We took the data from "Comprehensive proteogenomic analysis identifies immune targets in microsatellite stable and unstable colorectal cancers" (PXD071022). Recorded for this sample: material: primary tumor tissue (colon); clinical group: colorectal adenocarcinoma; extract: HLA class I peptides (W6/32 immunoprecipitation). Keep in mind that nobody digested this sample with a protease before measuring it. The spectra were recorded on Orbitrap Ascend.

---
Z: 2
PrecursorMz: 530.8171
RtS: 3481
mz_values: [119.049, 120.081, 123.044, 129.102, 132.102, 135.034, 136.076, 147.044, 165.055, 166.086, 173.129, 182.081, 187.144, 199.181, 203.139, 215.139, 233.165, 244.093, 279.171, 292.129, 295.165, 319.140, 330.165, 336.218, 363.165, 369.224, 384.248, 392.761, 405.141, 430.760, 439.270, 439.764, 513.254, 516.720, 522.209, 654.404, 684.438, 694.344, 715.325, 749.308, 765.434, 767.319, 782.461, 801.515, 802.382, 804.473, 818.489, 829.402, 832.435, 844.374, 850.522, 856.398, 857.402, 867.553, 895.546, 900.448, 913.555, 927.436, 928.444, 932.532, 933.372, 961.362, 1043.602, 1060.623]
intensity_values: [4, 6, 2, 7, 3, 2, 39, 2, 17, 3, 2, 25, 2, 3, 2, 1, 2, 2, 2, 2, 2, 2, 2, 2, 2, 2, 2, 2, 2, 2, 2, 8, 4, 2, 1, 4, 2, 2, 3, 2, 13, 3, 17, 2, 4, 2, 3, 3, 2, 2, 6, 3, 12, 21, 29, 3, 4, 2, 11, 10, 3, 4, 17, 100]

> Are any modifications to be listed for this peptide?
No.

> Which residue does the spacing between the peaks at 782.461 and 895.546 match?
Subtraction gives 113.085, which matches the residue mass of leucine or isoleucine (L/I) (113.084).

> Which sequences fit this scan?
KQRLQQLF (0.99)

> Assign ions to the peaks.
{"1060.62": "precursor", "895.55": "b7", "867.55": "a7", "782.46": "b6", "765.43": "b6-NH3", "932.53": "y7", "439.76": "b7-NH3(2+)", "120.08": "imm(F)", "654.40": "b5", "166.09": "y1", "279.17": "y2", "439.27": "b7-H2O(2+)", "804.47": "y6"}